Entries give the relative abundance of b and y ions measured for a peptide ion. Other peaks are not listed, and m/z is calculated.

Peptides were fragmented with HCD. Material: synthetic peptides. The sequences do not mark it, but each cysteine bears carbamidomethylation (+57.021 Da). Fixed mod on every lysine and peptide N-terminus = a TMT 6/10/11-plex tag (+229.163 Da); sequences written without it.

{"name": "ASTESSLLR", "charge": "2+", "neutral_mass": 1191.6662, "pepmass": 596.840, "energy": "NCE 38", "peak_list": [[175.119,100,"y1"],[288.203,5,"y2"],[301.207,18,"b1"],[388.239,11,"b2"],[489.287,6,"b3"],[575.351,32,"y5"],[618.330,28,"b4"],[704.394,7,"y6"],[705.362,17,"b5"],[792.394,55,"b6"],[892.473,27,"y8"],[905.478,45,"b7"],[1018.562,24,"b8"]]}

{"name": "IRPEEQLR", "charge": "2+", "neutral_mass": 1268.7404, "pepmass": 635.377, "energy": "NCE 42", "peak_list": [[175.119,100,"y1"],[288.203,14,"y2"],[343.254,13,"b1"],[416.262,23,"y3"],[427.750,9,"b5++"],[491.780,19,"b6++"],[499.355,15,"b2"],[545.304,19,"y4"],[548.322,14,"b7++"],[771.400,35,"y6"],[854.493,14,"b5"]]}

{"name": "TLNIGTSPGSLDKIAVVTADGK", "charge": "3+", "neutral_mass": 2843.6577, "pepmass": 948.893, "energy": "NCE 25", "peak_list": [[433.297,60,"y2"],[671.429,10,"b4"],[720.409,10,"y5"],[730.466,50,"y10++"],[819.477,10,"y6"],[916.530,20,"b7"],[928.548,30,"b14++"],[964.067,20,"b15++"],[965.075,20,"y15++"],[989.583,10,"y8"],[1008.591,10,"y16++"],[1013.583,30,"b8"],[1063.135,30,"b17++"],[1087.625,20,"y18++"],[1113.659,10,"b18++"],[1206.691,100,"b20++"],[1385.747,20,"b12"]]}

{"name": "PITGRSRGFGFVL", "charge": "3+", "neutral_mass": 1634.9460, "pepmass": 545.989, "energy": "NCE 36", "peak_list": [[132.102,100,"y1"],[231.170,53,"y2"],[377.742,23,"b5++"],[378.239,10,"y3"],[440.307,13,"b2"],[499.309,13,"b7++"],[519.796,10,"y9++"],[527.820,7,"b8++"],[541.355,7,"b3"],[548.307,10,"y10++"],[598.376,7,"b4"],[598.830,10,"y11++"],[601.354,3,"b9++"],[629.865,30,"b10++"],[639.350,7,"y6"],[655.372,7,"y12++"],[703.399,93,"b11++"],[752.933,20,"b12++"],[882.483,17,"y8"]]}